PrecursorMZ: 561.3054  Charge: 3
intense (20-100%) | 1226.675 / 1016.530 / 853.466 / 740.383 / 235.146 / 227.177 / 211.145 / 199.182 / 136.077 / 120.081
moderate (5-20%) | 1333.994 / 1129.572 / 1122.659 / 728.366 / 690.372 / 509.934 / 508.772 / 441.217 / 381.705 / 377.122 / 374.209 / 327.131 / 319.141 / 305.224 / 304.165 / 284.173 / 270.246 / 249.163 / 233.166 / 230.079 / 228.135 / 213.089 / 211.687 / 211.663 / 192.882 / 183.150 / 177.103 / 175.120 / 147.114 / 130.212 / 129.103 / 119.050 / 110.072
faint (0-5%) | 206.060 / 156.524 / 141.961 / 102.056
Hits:
1. LLNDPLYIGNKHER - 99%
Modifications: none
Precursor error: -0.2 ppm
Matched intensity: 63%
Cleavages seen: 8 of 13
Measured neutral mass: 1680.894 Da
Order taken from the database: N3-D4, P5-L6, G9-K11
Identified fragments:
175.120	y1
304.165	y2
441.217	y3
740.383	y6
853.466	y7
1016.530	y8
508.772	y8^2+
1226.675	y10
728.366	y12^2+
227.177	b2
199.182	a2
183.150	int PL-28
211.145	int PL
213.089	int DP
228.135	int LN
230.079	int ND
327.131	int NDP
374.209	int PLY
102.056	E immonium
110.072	H immonium
136.077	Y immonium

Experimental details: Origin (species): Bacillus subtilis subsp. subtilis str. 168. Experimental condition: strain: 168. Proteins were subjected to digestion with trypsin. Instrument | Q Exactive.